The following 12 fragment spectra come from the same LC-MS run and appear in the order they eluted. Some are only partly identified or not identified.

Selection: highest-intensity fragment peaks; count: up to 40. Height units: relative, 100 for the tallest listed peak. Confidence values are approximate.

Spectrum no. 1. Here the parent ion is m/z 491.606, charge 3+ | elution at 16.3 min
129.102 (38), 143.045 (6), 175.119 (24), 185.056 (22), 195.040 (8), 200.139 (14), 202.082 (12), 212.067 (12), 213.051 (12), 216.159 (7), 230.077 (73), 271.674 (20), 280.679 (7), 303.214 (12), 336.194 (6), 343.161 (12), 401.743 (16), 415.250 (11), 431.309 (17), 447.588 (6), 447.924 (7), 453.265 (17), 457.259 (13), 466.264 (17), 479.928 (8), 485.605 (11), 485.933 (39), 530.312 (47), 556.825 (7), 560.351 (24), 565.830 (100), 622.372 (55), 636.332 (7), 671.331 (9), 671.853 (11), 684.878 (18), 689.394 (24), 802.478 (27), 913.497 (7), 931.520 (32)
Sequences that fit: {"DNLAKELEEKKR": 0.99}
Identified fragments: 175.12 = y1, 303.21 = y2, 431.31 = y3, 216.16 = y3^2, 560.35 = y4, 280.68 = y4^2, 689.39 = y5, 802.48 = y6, 401.74 = y6^2, 931.52 = y7, 466.26 = y7^2, 530.31 = y8^2, 565.83 = y9^2, 622.37 = y10^2, 415.25 = y10^3, 453.27 = y11^3, 230.08 = b2, 343.16 = b3, 671.33 = b6, 271.67 = y4-H2O^2, 336.19 = y5-H2O^2, 457.26 = y7-H2O^2, 556.83 = y9-H2O^2, 212.07 = b2-H2O, 213.05 = b2-NH3, 202.08 = a2, 485.61 = precursor-H2O^3, 485.93 = precursor-NH3^3, 200.14 = internal AK

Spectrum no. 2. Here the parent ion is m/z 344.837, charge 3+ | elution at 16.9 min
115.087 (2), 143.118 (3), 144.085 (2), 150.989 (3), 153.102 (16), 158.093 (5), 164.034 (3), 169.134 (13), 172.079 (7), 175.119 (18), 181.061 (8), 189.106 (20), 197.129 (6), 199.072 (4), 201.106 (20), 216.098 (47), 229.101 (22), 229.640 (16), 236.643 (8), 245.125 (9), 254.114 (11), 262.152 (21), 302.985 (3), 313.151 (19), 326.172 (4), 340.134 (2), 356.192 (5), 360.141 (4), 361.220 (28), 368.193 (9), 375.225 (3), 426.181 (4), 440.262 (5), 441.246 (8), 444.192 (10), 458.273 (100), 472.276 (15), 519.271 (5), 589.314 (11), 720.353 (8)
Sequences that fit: {"SQPMMPVSR": 0.99}
Identified fragments: 175.12 = y1, 262.15 = y2, 361.22 = y3, 458.27 = y4, 229.64 = y4^2, 589.31 = y5, 720.35 = y6, 216.10 = b2, 313.15 = b3, 444.19 = b4, 158.09 = y1-NH3, 245.13 = y2-NH3, 440.26 = y4-H2O, 441.25 = y4-NH3, 199.07 = b2-NH3, 426.18 = b4-H2O, 169.13 = internal PV-CO, 197.13 = internal PV, 201.11 = internal PM-CO, 229.10 = internal PM, 360.14 = internal PMM

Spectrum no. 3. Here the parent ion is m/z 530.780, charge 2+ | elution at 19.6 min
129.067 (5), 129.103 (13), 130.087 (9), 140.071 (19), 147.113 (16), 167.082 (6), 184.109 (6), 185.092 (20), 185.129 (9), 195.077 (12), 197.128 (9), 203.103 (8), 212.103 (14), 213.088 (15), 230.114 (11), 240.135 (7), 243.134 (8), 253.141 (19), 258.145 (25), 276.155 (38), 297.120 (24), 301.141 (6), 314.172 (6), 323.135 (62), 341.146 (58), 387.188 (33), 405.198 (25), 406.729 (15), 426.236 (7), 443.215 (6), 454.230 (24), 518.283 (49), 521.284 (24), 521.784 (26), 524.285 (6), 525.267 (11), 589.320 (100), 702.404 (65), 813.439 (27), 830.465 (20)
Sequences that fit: {"QTQLALEEK at M+1": 0.40, "Q(+0.98)TQLALEEK": 0.35, "QTQ(+0.98)LALEEK": 0.15}
Identified fragments, taking the likeliest candidate: 147.11 = y1, 276.16 = y2, 405.20 = y3, 518.28 = y4, 589.32 = y5, 702.40 = y6, 830.47 = y7, 230.11 = b2, 129.10 = y1-H2O, 130.09 = y1-NH3, 258.15 = y2-H2O, 387.19 = y3-H2O, 813.44 = y7-NH3, 406.73 = y7-H2O^2, 212.10 = b2-H2O, 213.09 = b2-NH3, 341.15 = b3-NH3, 454.23 = b4-NH3, 524.29 = b5-H2O, 525.27 = b5-NH3, 521.28 = precursor-H2O^2, 185.13 = internal LA, 243.13 = internal LE, 314.17 = internal ALE, 443.22 = internal ALEE, 521.78 = precursor-H2O^2 M+1

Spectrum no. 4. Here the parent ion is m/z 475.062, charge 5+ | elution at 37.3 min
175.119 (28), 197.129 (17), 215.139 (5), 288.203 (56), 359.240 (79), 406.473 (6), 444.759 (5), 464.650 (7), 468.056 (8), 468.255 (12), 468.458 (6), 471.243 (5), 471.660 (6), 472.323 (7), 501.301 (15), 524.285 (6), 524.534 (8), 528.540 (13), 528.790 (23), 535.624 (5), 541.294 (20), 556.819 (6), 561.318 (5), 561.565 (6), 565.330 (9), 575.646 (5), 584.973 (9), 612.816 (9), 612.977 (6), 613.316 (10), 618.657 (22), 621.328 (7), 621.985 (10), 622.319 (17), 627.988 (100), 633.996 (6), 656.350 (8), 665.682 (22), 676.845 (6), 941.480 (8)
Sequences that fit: {"ELEEKKREAEQLRMELAIR": 0.90}
Identified fragments: 175.12 = y1, 288.20 = y2, 359.24 = y3, 472.32 = y4, 444.76 = y7^2, 501.30 = y8^2, 565.33 = y9^2, 634.00 = b15^3, 556.82 = y9-NH3^2, 612.82 = b10-H2O^2, 676.85 = b11-H2O^2, 941.48 = b15-H2O^2, 215.14 = a2, 471.66 = precursor-NH3^5, 613.32 = b10-H2O^2 M+1

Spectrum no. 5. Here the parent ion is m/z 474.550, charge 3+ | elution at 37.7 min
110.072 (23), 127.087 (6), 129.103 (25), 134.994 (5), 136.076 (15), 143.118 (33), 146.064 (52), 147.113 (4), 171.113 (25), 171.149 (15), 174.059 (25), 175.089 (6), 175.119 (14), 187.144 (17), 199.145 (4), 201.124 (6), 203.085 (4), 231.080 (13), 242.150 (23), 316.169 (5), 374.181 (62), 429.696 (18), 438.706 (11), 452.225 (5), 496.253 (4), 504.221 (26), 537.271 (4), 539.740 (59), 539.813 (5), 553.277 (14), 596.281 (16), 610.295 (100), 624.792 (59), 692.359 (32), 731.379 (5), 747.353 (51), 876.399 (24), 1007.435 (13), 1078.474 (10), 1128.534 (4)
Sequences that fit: {"(+42.01)-MGLAMEHGGSYAR": 0.99}
Identified fragments: 175.12 = y1, 496.25 = y4, 553.28 = y5, 610.30 = y6, 747.35 = y7, 374.18 = y7^2, 876.40 = y8, 438.71 = y8^2, 1007.44 = y9, 504.22 = y9^2, 1078.47 = y10, 539.74 = y10^2, 596.28 = y11^2, 624.79 = y12^2, 174.06 = b1, 231.08 = b2, 429.70 = y8-H2O^2, 146.06 = a1, 203.09 = a2, 316.17 = a3, 143.12 = internal GL-CO, 171.11 = internal GL, 242.15 = internal GLA, 110.07 = imm(H), 136.08 = imm(Y)

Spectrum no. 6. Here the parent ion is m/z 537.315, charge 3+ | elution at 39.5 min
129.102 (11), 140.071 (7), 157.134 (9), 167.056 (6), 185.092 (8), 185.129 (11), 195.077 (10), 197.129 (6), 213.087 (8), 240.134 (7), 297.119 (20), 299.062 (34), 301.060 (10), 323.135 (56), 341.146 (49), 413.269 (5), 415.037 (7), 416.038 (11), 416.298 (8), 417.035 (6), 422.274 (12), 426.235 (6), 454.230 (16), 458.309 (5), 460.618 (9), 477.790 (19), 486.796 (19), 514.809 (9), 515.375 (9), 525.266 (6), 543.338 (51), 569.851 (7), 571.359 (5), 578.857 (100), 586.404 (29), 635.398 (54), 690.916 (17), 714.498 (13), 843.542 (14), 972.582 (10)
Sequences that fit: {"(-17.03)-QTQLALEEKAVLRK": 0.99}
Identified fragments: 416.30 = y3, 586.40 = y5, 714.50 = y6, 843.54 = y7, 422.27 = y7^2, 972.58 = y8, 486.80 = y8^2, 543.34 = y9^2, 578.86 = y10^2, 635.40 = y11^2, 213.09 = b2, 341.15 = b3, 454.23 = b4, 525.27 = b5, 129.10 = y1-H2O, 413.27 = y7-H2O^2, 477.79 = y8-H2O^2, 569.85 = y10-H2O^2, 690.92 = y12-NH3^2, 195.08 = b2-H2O, 323.14 = b3-H2O, 185.09 = a2, 426.24 = a4, 157.13 = internal LA-CO, 185.13 = internal LA

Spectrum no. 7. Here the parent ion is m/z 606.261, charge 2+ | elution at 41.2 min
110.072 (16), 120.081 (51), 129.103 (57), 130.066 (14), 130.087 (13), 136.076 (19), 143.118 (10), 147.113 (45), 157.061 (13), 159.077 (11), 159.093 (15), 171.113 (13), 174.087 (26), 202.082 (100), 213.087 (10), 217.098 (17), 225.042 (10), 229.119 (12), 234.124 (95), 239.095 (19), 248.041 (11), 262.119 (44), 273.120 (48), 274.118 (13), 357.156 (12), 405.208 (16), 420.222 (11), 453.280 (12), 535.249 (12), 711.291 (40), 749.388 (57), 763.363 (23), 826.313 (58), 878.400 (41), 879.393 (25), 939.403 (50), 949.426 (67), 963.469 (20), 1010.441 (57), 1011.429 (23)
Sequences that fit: {"NFADIDDSWK at M+1": 0.75, "N(+0.98)FADIDDSWK": 0.15}
Either deamidation, or the instrument picked a heavier isotope.
Identified fragments, taking the likeliest candidate: 147.11 = y1, 420.22 = y3, 535.25 = y4, 763.36 = y6, 878.40 = y7, 949.43 = y8, 262.12 = b2, 129.10 = y1-H2O, 130.09 = y1-NH3, 234.12 = a2, 120.08 = imm(F), 159.09 = imm(W)

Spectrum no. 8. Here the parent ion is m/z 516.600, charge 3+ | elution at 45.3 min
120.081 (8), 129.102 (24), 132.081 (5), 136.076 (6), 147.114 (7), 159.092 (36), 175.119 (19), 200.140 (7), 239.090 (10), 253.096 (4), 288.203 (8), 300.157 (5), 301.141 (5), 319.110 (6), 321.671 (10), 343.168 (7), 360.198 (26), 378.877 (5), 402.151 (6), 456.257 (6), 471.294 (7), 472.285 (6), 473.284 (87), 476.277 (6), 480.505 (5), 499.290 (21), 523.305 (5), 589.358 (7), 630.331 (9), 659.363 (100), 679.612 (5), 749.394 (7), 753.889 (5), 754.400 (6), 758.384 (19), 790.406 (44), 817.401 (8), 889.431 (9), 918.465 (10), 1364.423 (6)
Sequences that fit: {"AKDAIMQMWLNAR": 0.98}
Identified fragments: 175.12 = y1, 360.20 = y3, 473.28 = y4, 659.36 = y5, 790.41 = y6, 918.47 = y7, 200.14 = b2, 499.29 = b5, 630.33 = b6, 758.38 = b7, 889.43 = b8, 343.17 = y3-NH3, 456.26 = y4-NH3, 321.67 = y5-NH3^2, 471.29 = a5, 300.16 = internal DAI, 159.09 = imm(W)

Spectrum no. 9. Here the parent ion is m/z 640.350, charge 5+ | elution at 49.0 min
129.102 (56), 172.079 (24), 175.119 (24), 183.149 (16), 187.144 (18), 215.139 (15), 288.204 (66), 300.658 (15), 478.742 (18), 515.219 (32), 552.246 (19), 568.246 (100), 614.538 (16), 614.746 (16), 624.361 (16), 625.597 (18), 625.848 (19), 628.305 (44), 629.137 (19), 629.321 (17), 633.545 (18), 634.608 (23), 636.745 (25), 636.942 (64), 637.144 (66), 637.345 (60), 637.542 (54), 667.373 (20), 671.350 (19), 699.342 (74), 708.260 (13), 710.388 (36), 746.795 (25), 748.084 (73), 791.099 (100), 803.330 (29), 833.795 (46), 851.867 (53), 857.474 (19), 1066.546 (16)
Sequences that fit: {"ERDNLAKELEEKKREAEQLRMELAIR": 0.90}
Identified fragments: 175.12 = y1, 288.20 = y2, 624.36 = y15^3, 667.37 = y16^3, 710.39 = y17^3, 748.08 = y18^3, 791.10 = y19^3, 833.80 = y20^3, 857.47 = y21^3, 614.54 = y25^5, 515.22 = b4, 628.31 = b5, 699.34 = b6, 478.74 = b8^2, 671.35 = a6, 636.75 = precursor-H2O^5, 636.94 = precursor-NH3^5, 637.14 = precursor-NH3^5 M+1, 637.35 = precursor-NH3^5 M+2, 637.54 = precursor-NH3^5 M+3

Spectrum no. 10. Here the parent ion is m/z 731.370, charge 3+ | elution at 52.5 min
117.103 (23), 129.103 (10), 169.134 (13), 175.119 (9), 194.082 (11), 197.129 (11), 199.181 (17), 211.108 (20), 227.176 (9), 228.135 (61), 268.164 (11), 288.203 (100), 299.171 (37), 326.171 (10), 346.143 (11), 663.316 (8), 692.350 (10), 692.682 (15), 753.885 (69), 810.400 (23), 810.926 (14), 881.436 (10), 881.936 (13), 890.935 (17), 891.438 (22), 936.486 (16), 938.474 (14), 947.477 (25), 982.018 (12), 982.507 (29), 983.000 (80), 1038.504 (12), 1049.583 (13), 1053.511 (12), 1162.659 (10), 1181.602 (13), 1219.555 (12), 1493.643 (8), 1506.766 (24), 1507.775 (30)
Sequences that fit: {"VQALC(+57.02)LPLDKDKFEMDLR at M+1": 0.90}
Identified fragments: 175.12 = y1, 288.20 = y2, 663.32 = y5, 938.47 = y7, 1053.51 = y8, 1181.60 = y9, 1506.77 = y12, 753.89 = y12^2, 982.51 = y16^2, 228.14 = b2, 299.17 = b3, 881.44 = y14-H2O^2, 881.94 = y14-NH3^2, 211.11 = b2-NH3, 326.17 = internal PLD, 1507.78 = y12 M+1

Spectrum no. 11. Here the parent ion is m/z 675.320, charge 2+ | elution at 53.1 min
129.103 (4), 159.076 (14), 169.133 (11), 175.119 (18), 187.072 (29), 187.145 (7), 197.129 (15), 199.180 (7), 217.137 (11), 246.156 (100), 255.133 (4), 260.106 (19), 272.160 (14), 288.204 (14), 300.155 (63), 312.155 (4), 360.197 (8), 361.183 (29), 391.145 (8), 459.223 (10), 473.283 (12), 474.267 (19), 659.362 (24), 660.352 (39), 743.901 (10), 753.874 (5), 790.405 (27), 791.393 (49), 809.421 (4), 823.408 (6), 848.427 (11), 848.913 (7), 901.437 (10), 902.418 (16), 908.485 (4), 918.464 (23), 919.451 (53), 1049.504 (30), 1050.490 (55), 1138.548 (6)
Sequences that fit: {"DAIMQMWLN(+0.98)AR": 0.98}
Identified fragments: 175.12 = y1, 246.16 = y2, 361.18 = y3, 474.27 = y4, 660.35 = y5, 791.39 = y6, 919.45 = y7, 1050.49 = y8, 187.07 = b2, 300.16 = b3, 902.42 = y7-NH3, 159.08 = a2, 272.16 = a3, 260.11 = internal MQ, 391.15 = internal MQM

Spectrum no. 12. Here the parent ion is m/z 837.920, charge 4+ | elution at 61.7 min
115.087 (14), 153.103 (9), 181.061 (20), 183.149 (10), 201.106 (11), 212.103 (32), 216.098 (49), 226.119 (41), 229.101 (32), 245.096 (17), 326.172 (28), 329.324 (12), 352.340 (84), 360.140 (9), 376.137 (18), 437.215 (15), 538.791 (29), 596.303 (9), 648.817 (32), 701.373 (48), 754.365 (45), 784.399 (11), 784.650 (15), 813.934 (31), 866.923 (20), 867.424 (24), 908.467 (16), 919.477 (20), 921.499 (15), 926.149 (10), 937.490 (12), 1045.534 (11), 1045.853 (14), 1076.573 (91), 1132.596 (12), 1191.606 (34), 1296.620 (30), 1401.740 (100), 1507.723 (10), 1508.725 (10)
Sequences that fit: {"SQPMMPVSRPM(+15.99)GPVPNPQPIDPASLEEFKR": 0.20, "SQPMM(+15.99)PVSRPMGPVPNPQPIDPASLEEFKR": 0.20, "SQPM(+15.99)MPVSRPMGPVPNPQPIDPASLEEFKR": 0.20}
Same sequence; the site is what is uncertain.
Identified fragments, taking the likeliest candidate: 1076.57 = y9, 538.79 = y9^2, 1191.61 = y10, 596.30 = y10^2, 1401.74 = y12, 701.37 = y12^2, 813.93 = y14^2, 919.48 = y16^2, 216.10 = b2, 201.11 = internal PM-CO, 212.10 = internal PN, 226.12 = internal QP, 229.10 = internal PM, 245.10 = internal PM(+15.99), 326.17 = internal PID, 360.14 = internal PMM, 437.22 = internal PNPQ

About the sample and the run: Sample: Homo sapiens. Peptides were generated by digestion with trypsin. Fragmentation | HCD.